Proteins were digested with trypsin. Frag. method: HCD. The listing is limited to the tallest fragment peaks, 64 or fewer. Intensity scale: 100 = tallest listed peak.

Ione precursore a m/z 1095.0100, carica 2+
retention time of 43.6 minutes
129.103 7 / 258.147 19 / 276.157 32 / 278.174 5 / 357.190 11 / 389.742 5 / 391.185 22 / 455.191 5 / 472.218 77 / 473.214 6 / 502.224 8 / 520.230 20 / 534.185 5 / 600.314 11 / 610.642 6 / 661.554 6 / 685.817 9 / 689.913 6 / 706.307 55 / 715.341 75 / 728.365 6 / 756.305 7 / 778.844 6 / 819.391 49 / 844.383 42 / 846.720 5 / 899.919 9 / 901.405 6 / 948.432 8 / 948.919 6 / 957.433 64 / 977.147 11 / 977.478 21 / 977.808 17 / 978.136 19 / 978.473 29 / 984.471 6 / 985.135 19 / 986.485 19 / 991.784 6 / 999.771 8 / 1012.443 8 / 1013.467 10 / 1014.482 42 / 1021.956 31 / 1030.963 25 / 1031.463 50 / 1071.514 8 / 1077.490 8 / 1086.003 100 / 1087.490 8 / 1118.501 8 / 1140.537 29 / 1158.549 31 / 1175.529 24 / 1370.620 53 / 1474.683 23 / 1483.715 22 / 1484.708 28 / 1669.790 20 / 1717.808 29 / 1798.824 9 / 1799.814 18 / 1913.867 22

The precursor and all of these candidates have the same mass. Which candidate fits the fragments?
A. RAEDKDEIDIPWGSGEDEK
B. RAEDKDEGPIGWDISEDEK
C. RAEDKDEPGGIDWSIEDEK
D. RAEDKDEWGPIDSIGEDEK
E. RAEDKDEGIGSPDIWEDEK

Choice E, RAEDKDEGIGSPDIWEDEK. Matched b and y fragment ions: 16 for A, 17 for B, 17 for C, 17 for D and 28 for E.

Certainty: 0.99
Labelled peaks:
129.103,y1-18
258.147,y2-18
276.157,y2
357.190,b3
391.185,y3
455.191,b4-17
472.218,b4
520.230,y4
600.314,b5
685.817,b13(2+)
706.307,y5
715.341,b6
819.391,y6
844.383,b7
899.919,b16(2+)
901.405,b8
948.432,b17-18(2+)
948.919,b17-17(2+)
957.433,b17(2+)
1013.467,y8-18
1014.482,b9
1021.956,b18(2+)
1031.463,y8
1071.514,b10
1086.003,precursor-18(2+)
1118.501,y9
1140.537,b11-18
1158.549,b11
1175.529,y10
1370.620,b13
1474.683,y13
1483.715,b14
1484.708,b14 isotope
1669.790,b15
1717.808,y15
1798.824,b16
1799.814,b16 isotope
1913.867,b17